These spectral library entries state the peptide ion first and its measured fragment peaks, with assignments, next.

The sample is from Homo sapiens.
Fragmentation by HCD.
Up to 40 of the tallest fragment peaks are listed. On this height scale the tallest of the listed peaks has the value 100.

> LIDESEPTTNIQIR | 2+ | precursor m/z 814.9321
175.1192 5 y1
199.0716 3 ES-H2O internal
199.1807 22 a2
217.0820 7 ES internal
227.1755 8 b2
229.1190 3 ID internal
245.0769 11 DE internal
288.2034 3 y2
312.1555 5
314.0988 7 DES-H2O internal
330.1666 4
332.1091 8 DES internal
342.2025 11 b3
358.1614 5 IDE internal
416.2611 8 y3
427.1821 4
443.1411 7
443.2507 3 a4
445.1915 2 IDES internal
461.1505 4 DESE internal
471.2444 4 b4
471.7724 6 y8(2+)
529.3436 2 y4
540.2627 3 b5-H2O
556.2240 4
558.2783 3 b5
574.2365 5
643.3921 5 y5
669.3087 2 b6-H2O
687.3176 3 b6
744.4375 4 y6
845.4903 5 y7
924.5221 3 y8-H2O
925.5146 4 y8-NH3
942.5363 100 y8
1037.5348 2
1071.5791 13 y9
1158.6110 16 y10
1287.6530 5 y11
1402.6812 15 y12
Match confidence: confident, 99%

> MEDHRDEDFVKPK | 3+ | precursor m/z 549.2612
120.0809 8 imm. F
129.1025 98 y1-H2O
130.0863 7 y1-NH3
147.1128 15 y1
188.0741 23
226.1551 47 y2-H2O
233.0957 34 a2
244.1658 100 y2
261.0908 14 b2
354.2495 6 y3-H2O
372.2603 13 y3
449.1688 6
514.6912 28 b8(2+)
543.2584 11 parent-H2O(3+)
562.7787 8
567.3033 6 y9(2+)
574.2280 10
588.2249 13 b9(2+)
618.3986 11 y5
627.3276 8
635.8315 43 y10(2+)
653.2642 25
684.8265 9 y11-NH3(2+)
693.3444 23 y11(2+)
748.8602 9 y12-H2O(2+)
757.8661 25 y12(2+)
768.2874 11
800.3356 7
871.4083 7
897.3341 10
899.3992 10
1014.4241 9
1027.4987 32
1028.3429 6
1142.5206 17
1143.4974 15
1175.4375 8 b9
1246.5068 9
1271.5673 18
1274.5087 11 b10
Match confidence: confident, 99%

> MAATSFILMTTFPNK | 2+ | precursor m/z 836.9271
120.0811 8 imm. F
129.1024 9 y1-H2O
130.0689 7
136.0755 4
173.0922 5 AT internal
175.0902 27 a2
203.0852 40 b2
212.1035 13 PN internal
226.1186 10
244.1292 6 y2-NH3
261.1570 13 y2
274.1223 26 b3
318.1440 6
323.1708 5
340.1980 9 y3-H2O
341.1811 11 y3-NH3
348.1383 4
348.1913 6 SFI internal
357.1581 6 b4-H2O
358.2090 100 y3
375.1711 8 b4
389.1828 4
419.1749 7
444.1898 7 b5-H2O
478.2267 5
490.2114 5
505.2782 32 y4
591.2467 6
606.3257 16 y5
609.2672 4 b6
704.3466 5 b7-H2O
707.3740 29 y6
817.4267 5 b8-H2O
933.4798 5 y8-H2O
951.4978 49 y8
1064.5834 27 y9
1211.6533 20 y10
1298.6875 20 y11
1399.7310 11 y12
1470.7512 7
Match confidence: confident, 99%

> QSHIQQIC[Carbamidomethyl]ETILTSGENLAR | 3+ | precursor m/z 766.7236
129.1020 22
133.0430 7 imm. C(cam)
147.1124 8
159.0917 15
166.7714 10
175.1183 16 y1
212.1033 13
246.1549 9 y2
248.1595 11
308.0110 7
345.2230 13
347.2294 9
373.1174 29
429.0871 18
466.2385 8 b4
532.4337 9
594.2986 11 b5
602.3270 10 y5
659.3460 36 y6
660.4275 11
670.3195 14
722.3616 20 b6
723.4131 51
741.3639 72
746.3796 50 y7
749.3922 64
773.5146 9
817.4282 8 b7-H2O
820.2692 8
835.4404 24 b7
847.4279 100 y8
860.5418 19
888.0596 8
931.5789 21
960.5103 74 y9
973.9945 7
1073.6006 8 y10
1174.6696 8
1175.5647 14
1207.5518 11 b10-H2O
Match confidence: confident, 99%